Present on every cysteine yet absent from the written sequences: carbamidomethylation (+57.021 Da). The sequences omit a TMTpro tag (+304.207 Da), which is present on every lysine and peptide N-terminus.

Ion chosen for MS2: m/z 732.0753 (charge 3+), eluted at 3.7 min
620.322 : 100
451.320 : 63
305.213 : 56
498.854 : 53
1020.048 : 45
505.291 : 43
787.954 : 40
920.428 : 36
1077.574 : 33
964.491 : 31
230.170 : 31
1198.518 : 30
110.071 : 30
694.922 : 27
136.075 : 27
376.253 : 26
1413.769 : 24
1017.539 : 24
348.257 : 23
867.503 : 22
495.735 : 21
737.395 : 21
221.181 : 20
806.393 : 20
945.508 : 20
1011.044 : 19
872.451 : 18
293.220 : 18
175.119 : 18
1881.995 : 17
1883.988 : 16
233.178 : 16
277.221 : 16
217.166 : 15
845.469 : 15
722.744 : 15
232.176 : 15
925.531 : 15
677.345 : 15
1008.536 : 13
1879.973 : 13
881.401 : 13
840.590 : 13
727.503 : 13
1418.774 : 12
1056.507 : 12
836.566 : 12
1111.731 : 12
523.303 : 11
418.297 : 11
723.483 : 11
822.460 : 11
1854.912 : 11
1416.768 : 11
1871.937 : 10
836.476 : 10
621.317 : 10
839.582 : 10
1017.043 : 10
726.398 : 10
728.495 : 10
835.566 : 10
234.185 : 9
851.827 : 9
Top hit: AEDGENYDIKK
Match confidence: 99%
Calculated mass: 2193.2099 Da
Mass error: -2.7 ppm
Cleavages seen: 9 of 10
Protein: Tubulin-specific chaperone A (TBCA, O75347)
Species: Homo sapiens
Peak assignments: 136.08 (Y immonium) | 305.21 (tag ion) | 348.26 (a1) | 376.25 (b1) | 451.32 (y1) | 498.85 (y3++) | 505.29 (b2) | 620.32 (b3) | 677.35 (b4) | 694.92 (y6++) | 726.40 (prec-NH3+++) | 787.95 (y8++) | 806.39 (b5) | 845.47 (y9++) | 872.45 (b10++) | 920.43 (b6) | 1111.73 (y4) | 1198.52 (b8)

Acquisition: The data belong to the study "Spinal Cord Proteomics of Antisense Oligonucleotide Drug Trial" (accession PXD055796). The specimen is from Homo sapiens. The sample: run type: fraction series; material: spinal cord tissue; extract: high-pH reversed-phase peptide fraction; fraction: 62. Proteins were proteolysed with trypsin. Setup: Orbitrap Astral, HCD.